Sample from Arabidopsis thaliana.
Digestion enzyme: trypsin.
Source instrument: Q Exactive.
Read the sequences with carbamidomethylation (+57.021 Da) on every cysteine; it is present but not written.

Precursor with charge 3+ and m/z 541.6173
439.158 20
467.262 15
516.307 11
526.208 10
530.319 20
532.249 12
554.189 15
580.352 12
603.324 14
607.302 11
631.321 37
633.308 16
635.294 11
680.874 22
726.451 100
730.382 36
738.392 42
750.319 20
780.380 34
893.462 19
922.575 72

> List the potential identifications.
FDWDHPVPLQQIK - almost certain

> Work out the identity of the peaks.
726.451,y6
922.575,y8
530.319,y9^2+
680.874,y11^2+
738.392,y12^2+
467.262,PLQQ internal

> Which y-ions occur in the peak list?
y6, y8, y9, y11 and y12.

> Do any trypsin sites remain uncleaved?
No missed sites.